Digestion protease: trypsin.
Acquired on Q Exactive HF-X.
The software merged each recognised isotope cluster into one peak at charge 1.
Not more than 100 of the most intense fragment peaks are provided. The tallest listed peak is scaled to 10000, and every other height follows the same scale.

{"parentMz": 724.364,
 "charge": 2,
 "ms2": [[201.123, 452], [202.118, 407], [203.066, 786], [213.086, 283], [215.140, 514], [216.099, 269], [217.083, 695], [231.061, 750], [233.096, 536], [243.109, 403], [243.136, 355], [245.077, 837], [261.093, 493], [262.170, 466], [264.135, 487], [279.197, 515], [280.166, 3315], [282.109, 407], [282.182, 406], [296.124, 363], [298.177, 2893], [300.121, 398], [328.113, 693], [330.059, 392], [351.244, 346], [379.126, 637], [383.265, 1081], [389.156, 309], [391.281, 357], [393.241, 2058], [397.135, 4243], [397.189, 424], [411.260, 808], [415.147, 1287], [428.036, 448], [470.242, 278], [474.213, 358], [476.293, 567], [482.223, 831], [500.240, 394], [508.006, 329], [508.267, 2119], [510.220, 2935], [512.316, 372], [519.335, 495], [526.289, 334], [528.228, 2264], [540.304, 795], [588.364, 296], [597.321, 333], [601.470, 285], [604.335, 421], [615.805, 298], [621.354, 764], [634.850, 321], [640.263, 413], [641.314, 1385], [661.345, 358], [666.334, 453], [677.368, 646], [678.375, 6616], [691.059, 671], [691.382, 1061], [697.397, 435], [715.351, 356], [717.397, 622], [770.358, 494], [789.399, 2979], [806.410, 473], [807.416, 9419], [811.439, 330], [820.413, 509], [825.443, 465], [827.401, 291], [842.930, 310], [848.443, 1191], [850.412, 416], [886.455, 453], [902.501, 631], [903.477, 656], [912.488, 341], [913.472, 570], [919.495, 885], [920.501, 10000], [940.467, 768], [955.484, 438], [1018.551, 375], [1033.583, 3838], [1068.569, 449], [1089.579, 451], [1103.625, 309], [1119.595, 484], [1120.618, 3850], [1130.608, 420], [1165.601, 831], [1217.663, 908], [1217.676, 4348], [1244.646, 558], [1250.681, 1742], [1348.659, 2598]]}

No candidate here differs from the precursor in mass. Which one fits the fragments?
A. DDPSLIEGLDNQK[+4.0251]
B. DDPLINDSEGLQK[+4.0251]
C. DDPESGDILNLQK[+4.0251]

(A)
In terms of matched b and y ions, the counts are 17 for A, 5 for B and 5 for C.

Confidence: firm
Explained peaks:
201.123 int SL
203.066 a2
213.086 int DP
215.140 int IE-CO
231.061 b2
243.109 int NQ
243.136 int IE
262.170 y2-NH3
279.197 y2
280.166 int PSL-H2O
298.177 int PSL
300.121 a3
328.113 b3
393.241 y3
397.135 b4-H2O
411.260 int PSLI
415.147 b4
508.267 y4
510.220 b5-H2O
528.228 b5
540.304 int PSLIE
597.321 int PSLIEG
621.354 y5
641.314 b6
661.345 y6-NH3
678.375 y6
770.358 b7
789.399 y7-H2O
807.416 y7
903.477 y8-NH3
920.501 y8
940.467 b9
1033.583 y9
1120.618 y10
1217.663 y11